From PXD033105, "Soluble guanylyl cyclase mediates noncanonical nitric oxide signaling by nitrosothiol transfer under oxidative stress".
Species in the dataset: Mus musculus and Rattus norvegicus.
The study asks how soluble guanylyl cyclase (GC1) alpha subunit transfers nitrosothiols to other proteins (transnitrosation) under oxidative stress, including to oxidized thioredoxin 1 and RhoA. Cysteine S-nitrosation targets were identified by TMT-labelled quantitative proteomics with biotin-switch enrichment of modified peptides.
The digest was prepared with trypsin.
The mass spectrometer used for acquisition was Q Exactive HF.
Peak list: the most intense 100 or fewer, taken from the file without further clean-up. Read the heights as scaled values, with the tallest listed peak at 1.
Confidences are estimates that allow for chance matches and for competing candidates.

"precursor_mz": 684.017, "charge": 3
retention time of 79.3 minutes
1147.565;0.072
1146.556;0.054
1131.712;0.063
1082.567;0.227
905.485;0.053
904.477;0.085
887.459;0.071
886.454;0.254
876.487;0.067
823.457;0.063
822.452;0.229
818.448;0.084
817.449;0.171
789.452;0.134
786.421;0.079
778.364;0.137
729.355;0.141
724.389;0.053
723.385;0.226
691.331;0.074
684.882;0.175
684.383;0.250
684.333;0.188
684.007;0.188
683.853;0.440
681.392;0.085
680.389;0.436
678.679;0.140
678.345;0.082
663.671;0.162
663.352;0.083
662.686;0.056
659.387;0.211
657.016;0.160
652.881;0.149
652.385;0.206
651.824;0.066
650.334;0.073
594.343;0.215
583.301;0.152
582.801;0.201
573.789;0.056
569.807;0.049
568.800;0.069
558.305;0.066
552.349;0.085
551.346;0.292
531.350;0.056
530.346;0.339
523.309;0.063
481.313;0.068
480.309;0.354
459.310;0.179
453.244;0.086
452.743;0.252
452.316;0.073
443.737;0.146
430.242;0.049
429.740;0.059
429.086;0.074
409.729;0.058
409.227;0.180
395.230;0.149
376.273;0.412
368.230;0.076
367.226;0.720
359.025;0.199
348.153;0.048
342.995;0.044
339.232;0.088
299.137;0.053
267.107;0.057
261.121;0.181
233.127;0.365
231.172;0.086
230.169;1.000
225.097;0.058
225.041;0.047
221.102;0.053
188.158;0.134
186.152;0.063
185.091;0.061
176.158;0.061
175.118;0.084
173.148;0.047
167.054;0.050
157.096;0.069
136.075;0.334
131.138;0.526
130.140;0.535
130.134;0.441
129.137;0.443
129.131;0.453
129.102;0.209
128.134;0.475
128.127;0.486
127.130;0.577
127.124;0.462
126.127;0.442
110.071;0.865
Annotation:
m/z 230.169: cleaved tag
m/z 110.071: H immonium
m/z 367.226: b1
m/z 127.130: reporter
m/z 130.140: reporter
m/z 131.138: reporter
m/z 128.127: reporter
m/z 128.134: reporter
m/z 127.124: reporter
m/z 129.131: reporter
m/z 129.137: reporter
m/z 126.127: reporter
m/z 130.134: reporter
m/z 680.389: b4
m/z 376.273: y1
m/z 233.127: int(PY-28)
m/z 480.309: b2
m/z 530.346: y3-64
m/z 136.075: Y immonium
m/z 551.346: b3
m/z 886.454: y5
m/z 452.743: b6^2
m/z 822.452: y5-64
m/z 1082.567: y7-64
m/z 723.385: y4
m/z 594.343: y3
m/z 659.387: y4-64
m/z 582.801: b8^2
m/z 261.121: int(PY)
m/z 409.227: b5^2
m/z 459.310: y2-64
m/z 817.449: b5
m/z 583.301: b8^2 isotope
m/z 678.679: precursor-17^3 isotope
m/z 789.452: a5
m/z 339.232: a1
m/z 231.172: cleaved tag isotope
m/z 453.244: b6^2 isotope
m/z 904.477: b6
m/z 552.349: b3 isotope
m/z 681.392: b4 isotope
m/z 818.448: b5 isotope
m/z 678.345: precursor-17^3
m/z 368.230: b1 isotope
m/z 452.316: a2
m/z 1147.565: y7 isotope
m/z 887.459: y5 isotope
m/z 157.096: int(SP-28)
m/z 481.313: b2 isotope
m/z 876.487: a6
m/z 823.457: y5-64 isotope
m/z 523.309: y2
m/z 185.091: int(SP)
m/z 225.097: int(HS)
m/z 409.729: b5^2 isotope
m/z 267.107: int(EH)
m/z 573.789: y7^2
m/z 662.686: precursor-64^3
m/z 531.350: y3-64 isotope
m/z 1146.556: y7
m/z 905.485: b6 isotope
m/z 724.389: y4 isotope
m/z 348.153: int(SPY)
Best match: [TMT6plex]-HLAEHSPYYEAM[Oxidation]K[TMT6plex], probability 99%
Backbone bonds with an ion: 11 of 12; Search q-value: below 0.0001; Neutral mass: 2049.029 Da